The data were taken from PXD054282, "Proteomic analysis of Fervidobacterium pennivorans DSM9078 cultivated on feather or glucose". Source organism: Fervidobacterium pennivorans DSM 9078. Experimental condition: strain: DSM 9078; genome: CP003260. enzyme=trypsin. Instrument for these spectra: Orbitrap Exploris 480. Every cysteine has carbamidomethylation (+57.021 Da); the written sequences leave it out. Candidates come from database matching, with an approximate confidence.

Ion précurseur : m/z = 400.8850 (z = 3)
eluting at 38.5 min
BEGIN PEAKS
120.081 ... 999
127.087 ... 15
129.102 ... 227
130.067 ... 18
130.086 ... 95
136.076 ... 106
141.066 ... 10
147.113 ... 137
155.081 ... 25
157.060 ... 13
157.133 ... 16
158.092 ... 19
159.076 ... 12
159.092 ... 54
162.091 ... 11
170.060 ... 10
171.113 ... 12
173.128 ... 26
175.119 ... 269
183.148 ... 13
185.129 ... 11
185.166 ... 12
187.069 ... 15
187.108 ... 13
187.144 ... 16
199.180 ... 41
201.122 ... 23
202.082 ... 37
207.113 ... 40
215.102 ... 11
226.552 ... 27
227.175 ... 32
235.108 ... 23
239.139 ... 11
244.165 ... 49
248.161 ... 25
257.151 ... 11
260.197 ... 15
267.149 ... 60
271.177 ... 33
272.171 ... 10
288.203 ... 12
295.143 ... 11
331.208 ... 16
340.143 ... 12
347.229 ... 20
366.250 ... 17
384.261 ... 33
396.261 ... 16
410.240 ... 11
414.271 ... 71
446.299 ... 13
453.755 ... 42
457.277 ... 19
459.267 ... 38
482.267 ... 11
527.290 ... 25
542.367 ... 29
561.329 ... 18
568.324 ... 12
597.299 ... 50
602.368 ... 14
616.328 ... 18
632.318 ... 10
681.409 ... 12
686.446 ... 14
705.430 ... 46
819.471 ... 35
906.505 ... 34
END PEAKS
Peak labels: 120.081 = imm F, 127.087 = internal GP-CO, 129.102 = y1-H2O+, 130.086 = y1-NH3+, 136.076 = imm Y, 147.113 = y1+, 155.081 = internal GP, 202.082 = internal SN, 207.113 = internal FS-CO, 235.108 = internal FS, 260.197 = y2+, 267.149 = a2+, 295.143 = b2+, 396.261 = y4-H2O+, 410.240 = y7++, 414.271 = y4+, 453.755 = y8++, 527.290 = y9++, 542.367 = y5+, 705.430 = y6+, 819.471 = y7+, 906.505 = y8+
First choice: FFSNYKGPIK - 99%
Precursor mass error: -0.6 ppm
Matched intensity: 64%
Cleavages seen: 8 of 9
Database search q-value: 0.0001
Protein match: Phosphatase, C-terminal domain of histone macro H2A1 like protein (Ferpe_0386, H9UAI3)
Observed mass: 1199.633 Da